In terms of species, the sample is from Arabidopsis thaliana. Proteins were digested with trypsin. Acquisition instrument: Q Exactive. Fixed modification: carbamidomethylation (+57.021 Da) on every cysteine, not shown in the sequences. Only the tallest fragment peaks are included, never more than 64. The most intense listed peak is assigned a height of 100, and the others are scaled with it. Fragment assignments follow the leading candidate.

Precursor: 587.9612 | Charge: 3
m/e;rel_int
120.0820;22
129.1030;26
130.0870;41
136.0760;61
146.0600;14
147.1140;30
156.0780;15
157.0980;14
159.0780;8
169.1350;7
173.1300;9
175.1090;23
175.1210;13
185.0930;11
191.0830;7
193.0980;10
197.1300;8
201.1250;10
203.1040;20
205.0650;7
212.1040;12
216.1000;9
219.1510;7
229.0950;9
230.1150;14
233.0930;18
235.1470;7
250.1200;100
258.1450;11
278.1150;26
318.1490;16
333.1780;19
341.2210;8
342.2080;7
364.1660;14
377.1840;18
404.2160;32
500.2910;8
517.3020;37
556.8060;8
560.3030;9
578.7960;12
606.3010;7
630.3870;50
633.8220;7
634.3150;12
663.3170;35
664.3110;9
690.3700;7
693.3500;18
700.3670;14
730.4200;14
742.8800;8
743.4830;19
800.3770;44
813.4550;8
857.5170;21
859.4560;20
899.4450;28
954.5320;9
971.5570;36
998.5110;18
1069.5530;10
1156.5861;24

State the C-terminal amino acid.
Lysine, symbol K.

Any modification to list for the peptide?
The answer is no.

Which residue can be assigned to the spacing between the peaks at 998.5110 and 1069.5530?
The gap equals 71.0420 and corresponds to alanine (A), which has a residue mass of 71.0371.

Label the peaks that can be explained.
y1+ = 147.11, y3+ = 364.17, y5+ = 606.30, y6+ = 663.32, y7+ = 800.38, y8+ = 899.45, y9+ = 998.51, y10+ = 1069.55, y13++ = 693.35, y14++ = 742.88, b2+ = 278.12, b3+ = 377.18, b11+ = 1156.59, b11++ = 578.80, y1-H2O+ = 129.10, y1-NH3+ = 130.09, y12-H2O++ = 633.82, y12-NH3++ = 634.32, a2+ = 250.12, int(SA) = 159.08, int(VT-CO) = 173.13, int(VT) = 201.13, int(TQ-H2O) = 212.10, int(QS) = 216.10, int(TQ) = 230.12, int(SAV) = 258.15, Y immonium = 136.08

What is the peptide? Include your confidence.
NYVTQSAVVHGLEGCK (very strong, 99%)

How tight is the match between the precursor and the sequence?
The theoretical value, m/z 587.9578, yields a relative error of +5.8 ppm.